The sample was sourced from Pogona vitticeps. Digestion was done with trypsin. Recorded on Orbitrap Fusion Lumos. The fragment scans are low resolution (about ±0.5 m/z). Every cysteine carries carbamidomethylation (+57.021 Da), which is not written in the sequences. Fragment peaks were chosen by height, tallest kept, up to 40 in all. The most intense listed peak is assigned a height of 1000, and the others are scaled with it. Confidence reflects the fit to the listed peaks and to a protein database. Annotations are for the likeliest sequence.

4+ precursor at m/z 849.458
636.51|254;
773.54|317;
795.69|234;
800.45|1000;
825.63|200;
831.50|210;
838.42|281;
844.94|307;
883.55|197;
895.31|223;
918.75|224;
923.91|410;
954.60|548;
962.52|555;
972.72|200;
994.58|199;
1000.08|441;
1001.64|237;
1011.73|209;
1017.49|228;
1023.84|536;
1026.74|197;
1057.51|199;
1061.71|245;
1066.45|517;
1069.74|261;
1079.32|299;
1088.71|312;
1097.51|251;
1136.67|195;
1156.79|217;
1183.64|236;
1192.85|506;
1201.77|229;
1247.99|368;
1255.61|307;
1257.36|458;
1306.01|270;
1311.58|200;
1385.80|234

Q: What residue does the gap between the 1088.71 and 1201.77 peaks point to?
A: The gap amounts to 113.06; the matching residue is leucine or isoleucine (L/I) at residue mass 113.08.

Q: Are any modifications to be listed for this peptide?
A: Negative.

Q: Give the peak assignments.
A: 636.51 = y5, 773.54 = y6, 1001.64 = y8, 1088.71 = y9, 1201.77 = y10, 1079.32 = y19^2, 1192.85 = y21^2, 795.69 = y21^3, 838.42 = y22^3, 923.91 = y25^3, 962.52 = y26^3, 1000.08 = y27^3, 1023.84 = y28^3, 1066.45 = y29^3, 883.55 = b9, 1011.73 = b10, 1255.61 = b24^2, 1183.64 = y10-18 or y21-18^2

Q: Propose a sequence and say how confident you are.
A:
#1 VVKALDSAVQNLDNIRGTLADLSDLHAYNLR	confident, 99%

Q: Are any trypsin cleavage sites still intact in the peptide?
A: Number missed: 2, directly after K3 and R16.

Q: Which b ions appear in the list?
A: b9, b10 and b24.